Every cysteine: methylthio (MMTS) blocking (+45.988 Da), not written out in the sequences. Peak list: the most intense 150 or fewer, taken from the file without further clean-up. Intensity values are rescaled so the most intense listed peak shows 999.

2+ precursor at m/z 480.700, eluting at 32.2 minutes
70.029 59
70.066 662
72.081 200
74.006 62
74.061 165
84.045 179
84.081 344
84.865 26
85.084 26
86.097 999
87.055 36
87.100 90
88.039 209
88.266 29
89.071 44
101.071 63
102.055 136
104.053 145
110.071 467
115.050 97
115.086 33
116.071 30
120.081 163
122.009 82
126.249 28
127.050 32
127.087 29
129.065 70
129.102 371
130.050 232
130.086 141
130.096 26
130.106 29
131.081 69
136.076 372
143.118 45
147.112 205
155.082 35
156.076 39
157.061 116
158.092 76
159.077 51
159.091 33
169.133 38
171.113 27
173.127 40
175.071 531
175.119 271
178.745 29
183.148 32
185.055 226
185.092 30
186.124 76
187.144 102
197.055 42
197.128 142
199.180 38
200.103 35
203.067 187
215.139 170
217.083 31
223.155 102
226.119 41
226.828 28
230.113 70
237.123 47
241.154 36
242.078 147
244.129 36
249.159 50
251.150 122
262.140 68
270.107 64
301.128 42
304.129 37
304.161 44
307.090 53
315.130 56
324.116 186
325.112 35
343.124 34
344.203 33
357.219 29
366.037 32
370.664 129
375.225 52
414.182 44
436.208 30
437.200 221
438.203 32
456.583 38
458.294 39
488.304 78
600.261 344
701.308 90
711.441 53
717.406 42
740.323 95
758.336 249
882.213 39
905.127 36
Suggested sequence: DSGTYLCR
Est. probability: 99%
Chemical formula: C38H61N11O14S2; Intensity explained: 42%; Cleavages seen: 6 of 7; Protein: Very low-density lipoprotein receptor-like (LOC103518120, A0A3Q0JGI2); Position in protein: 314-321; Species: Diaphorina citri; Precursor neutral mass: 959.385 Da
Peaks accounted for:
Imm-L/I: 86.097
a2: 175.071
Imm-Y: 136.076
y4: 600.261
y1: 175.119
y6: 758.336
b2-H2O: 185.055
y3: 437.200
a1: 88.039
b2: 203.067
y2: 324.116
Imm-T: 74.061
b3-H2O: 242.078
y6-H2O++: 370.664
y6-H2O: 740.323
Imm-L/I M+1: 87.100
y5: 701.308
y1-NH3: 158.092
y2-NH3: 307.090
y7-H2O++: 414.182
b4-H2O: 343.124
y3 M+1: 438.203

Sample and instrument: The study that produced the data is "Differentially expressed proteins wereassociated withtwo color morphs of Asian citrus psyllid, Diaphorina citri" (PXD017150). Sample source (organism): Diaphorina citri. Enzymatic digestion was performed using trypsin. Measured on Q Exactive.